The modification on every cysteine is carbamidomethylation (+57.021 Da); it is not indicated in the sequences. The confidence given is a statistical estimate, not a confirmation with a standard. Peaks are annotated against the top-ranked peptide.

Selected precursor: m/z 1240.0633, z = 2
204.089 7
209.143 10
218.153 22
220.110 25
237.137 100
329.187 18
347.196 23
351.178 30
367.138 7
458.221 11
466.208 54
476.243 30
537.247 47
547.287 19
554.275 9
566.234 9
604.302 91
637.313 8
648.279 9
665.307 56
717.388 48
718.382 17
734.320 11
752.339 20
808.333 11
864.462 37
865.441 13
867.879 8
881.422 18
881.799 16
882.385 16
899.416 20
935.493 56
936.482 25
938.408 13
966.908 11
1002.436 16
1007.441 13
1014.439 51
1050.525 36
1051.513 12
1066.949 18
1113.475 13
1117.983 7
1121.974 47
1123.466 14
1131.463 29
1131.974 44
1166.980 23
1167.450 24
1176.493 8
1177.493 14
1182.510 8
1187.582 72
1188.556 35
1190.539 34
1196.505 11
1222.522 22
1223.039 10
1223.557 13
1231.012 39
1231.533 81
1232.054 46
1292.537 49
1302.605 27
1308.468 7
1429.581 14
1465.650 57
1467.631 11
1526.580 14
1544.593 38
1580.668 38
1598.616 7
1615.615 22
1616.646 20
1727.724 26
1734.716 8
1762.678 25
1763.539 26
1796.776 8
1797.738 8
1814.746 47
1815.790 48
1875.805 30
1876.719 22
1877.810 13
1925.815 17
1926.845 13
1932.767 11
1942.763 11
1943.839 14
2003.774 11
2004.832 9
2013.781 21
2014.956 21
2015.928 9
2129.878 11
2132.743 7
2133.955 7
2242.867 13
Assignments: 218.153 -> y2 | 347.196 -> y3 | 476.243 -> y4 | 547.287 -> y5 | 604.302 -> y6 | 717.388 -> y7 | 864.462 -> y8 | 935.493 -> y9 | 1050.525 -> y10 | 1187.582 -> y11 | 1302.605 -> y12 | 1465.650 -> y13 | 1580.668 -> y14 | 1727.724 -> y15 | 1007.441 -> y18++ | 1121.974 -> y20++ | 1190.539 -> y21++ | 237.137 -> b2 | 351.178 -> b3 | 466.208 -> b4 | 537.247 -> b5 | 665.307 -> b6 | 752.339 -> b7 | 899.416 -> b8 | 1014.439 -> b9 | 1177.493 -> b10 | 1292.537 -> b11 | 1429.581 -> b12 | 1544.593 -> b13 | 1615.615 -> b14 | 808.333 -> b14++ | 1762.678 -> b15 | 1875.805 -> b16 | 938.408 -> b16++ | 966.908 -> b17++ | 1002.436 -> b18++ | 1066.949 -> b19++ | 1131.463 -> b20++ | 1166.980 -> b21++ | 329.187 -> y3-H2O | 458.221 -> y4-H2O | 1796.776 -> y16-H2O | 1797.738 -> y16-NH3 | 1925.815 -> y17-NH3 | 1113.475 -> y20-NH3++ | 648.279 -> b6-NH3 | 734.320 -> b7-H2O | 882.385 -> b8-NH3 | 1526.580 -> b13-H2O | 1598.616 -> b14-NH3 | 209.143 -> a2 | 637.313 -> a6 | 1231.533 -> precursor-NH3++ | 367.138 -> int. HND | 1131.974 -> b20++ iso1
First choice: VHNDAQSFDYDHDAFLGAEEAK (0.99)
Elemental formula: C108H151N29O39 | Precursor error: +16.0 ppm | Bond coverage: 21 of 21 | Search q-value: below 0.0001 | Protein's organism: Homo sapiens | Observed mass: 2478.112 Da | Order not shown by the fragments: none

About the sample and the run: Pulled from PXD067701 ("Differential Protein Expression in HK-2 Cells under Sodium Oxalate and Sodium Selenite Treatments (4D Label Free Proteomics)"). The sample was sourced from Homo sapiens. Recorded for this sample: strain: HK-2; material: cells; treatment: sodium oxalate. The protease here was trypsin. Acquisition details: instrument Q Exactive, fragmentation HCD.